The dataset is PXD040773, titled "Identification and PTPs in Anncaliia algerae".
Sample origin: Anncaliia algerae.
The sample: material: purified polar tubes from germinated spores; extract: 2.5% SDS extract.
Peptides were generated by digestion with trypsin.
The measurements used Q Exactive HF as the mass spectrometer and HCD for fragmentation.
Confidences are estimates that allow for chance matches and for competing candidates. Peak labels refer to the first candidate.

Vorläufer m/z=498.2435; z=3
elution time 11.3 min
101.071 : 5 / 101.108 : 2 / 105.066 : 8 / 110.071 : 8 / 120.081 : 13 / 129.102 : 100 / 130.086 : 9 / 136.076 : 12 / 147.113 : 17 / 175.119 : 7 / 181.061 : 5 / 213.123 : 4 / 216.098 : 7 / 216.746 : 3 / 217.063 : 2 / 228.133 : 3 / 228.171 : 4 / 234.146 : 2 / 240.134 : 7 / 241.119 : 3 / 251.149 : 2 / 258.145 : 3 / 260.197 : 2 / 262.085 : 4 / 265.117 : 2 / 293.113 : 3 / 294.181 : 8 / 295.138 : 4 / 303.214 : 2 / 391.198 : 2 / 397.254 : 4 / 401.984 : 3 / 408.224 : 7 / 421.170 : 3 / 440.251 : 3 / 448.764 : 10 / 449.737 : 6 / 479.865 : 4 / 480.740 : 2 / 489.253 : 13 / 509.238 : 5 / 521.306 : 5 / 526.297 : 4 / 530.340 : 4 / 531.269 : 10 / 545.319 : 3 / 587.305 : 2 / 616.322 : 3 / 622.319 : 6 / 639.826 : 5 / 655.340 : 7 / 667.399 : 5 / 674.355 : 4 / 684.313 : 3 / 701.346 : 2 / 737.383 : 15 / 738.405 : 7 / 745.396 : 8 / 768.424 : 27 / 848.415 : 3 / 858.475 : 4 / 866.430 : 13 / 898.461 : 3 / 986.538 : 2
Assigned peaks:
136.08: imm(Y)
531.27: y8++
110.07: imm(H)
175.12: y1
449.74: y7++
667.40: y5
530.34: y4
262.09: b2
616.32: y10++
898.46: y7
101.11: imm(K)
303.21: y2
Rank 1: M[+15.9949]NGLYC[+57.0215]AHNLKR (confidence 90%)
Formula: C62H101N21O18S2
Calculated monoisotopic mass: 1491.7075 Da
Share of listed intensity explained: 15%
Bond coverage: 7 of 11
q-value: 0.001
Organism: Anncaliia algerae
Neutral mass: 1491.709 Da